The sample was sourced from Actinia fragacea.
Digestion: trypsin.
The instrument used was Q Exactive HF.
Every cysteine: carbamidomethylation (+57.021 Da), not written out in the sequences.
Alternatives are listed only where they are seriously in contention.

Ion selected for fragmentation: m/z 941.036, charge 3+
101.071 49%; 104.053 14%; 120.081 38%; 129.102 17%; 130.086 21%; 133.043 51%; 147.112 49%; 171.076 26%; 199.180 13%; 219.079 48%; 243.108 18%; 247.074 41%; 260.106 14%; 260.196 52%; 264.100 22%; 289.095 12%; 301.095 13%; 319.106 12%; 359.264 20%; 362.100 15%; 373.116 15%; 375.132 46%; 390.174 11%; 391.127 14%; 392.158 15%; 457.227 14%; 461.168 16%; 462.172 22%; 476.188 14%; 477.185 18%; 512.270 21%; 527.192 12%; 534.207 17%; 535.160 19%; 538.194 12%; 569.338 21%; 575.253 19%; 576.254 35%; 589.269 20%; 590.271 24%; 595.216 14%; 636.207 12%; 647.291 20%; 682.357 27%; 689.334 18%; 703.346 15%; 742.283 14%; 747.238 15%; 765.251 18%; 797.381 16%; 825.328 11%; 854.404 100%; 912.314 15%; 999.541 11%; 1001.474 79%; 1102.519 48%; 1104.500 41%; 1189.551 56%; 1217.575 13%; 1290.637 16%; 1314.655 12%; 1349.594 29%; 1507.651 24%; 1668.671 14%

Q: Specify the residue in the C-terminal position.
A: K, lysine.

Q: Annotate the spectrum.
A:
147.112,y1
260.196,y2
359.264,y3
682.357,y5
797.381,y6
854.404,y7
1001.474,y8
1102.519,y9
1189.551,y10
1507.651,y13
247.074,b2
375.132,b3
535.160,b4
636.207,b5
765.251,b6
912.314,b7
129.102,y1-H2O
130.086,y1-NH3
747.238,b6-H2O
219.079,a2
243.108,NQ internal
260.106,MQ internal
289.095,QC internal
301.095,CGT-H2O internal
319.106,CGT internal
373.116,CTE-H2O internal
390.174,FNQ internal
391.127,CTE internal
538.194,CTEF internal
101.071,imm(Q)
104.053,imm(M)
120.081,imm(F)
133.043,imm(C(cam))

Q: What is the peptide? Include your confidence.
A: DMQCTEFNQCGTCSTFGDCYVIK, probability 0.99